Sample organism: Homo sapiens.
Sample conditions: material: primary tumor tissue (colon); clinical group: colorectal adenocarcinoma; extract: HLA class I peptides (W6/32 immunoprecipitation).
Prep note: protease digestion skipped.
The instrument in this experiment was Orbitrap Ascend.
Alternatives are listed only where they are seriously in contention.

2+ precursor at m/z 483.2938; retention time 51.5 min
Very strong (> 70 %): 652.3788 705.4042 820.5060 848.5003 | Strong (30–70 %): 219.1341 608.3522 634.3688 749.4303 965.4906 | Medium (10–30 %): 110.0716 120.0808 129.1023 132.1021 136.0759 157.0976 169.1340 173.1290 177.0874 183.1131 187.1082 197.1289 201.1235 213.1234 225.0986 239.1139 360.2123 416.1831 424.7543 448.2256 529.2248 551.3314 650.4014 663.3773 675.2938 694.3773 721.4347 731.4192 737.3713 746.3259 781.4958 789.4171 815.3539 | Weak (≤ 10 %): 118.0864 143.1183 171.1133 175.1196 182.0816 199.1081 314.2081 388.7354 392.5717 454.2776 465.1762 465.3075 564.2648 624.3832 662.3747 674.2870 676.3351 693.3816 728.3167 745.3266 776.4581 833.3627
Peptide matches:
1. SPLRPTPVV [firm, 99%]
Formula: C44H76N12O12
Calculated monoisotopic mass: 964.5706 Da
Intensity explained: 37%
Cleavages seen: 6 of 8
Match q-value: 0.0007
From protein: H2.0-like homeobox protein (HLX, Q14774)
Protein positions: 91-99
Neutral mass: 964.573 Da
Order not fixed by the main ion series: S1-P2, L3-R4
Annotated peaks: {"y1": 118.09, "y3": 314.21, "y7": 781.50, "b4": 454.28, "b5": 551.33, "b6": 652.38, "b7": 749.43, "b8": 848.50, "b8^2+": 424.75, "y6-H2O": 650.40, "b6-H2O": 634.37, "b7-H2O": 731.42, "a2": 157.10, "a6": 624.38, "a7": 721.43, "a8": 820.51}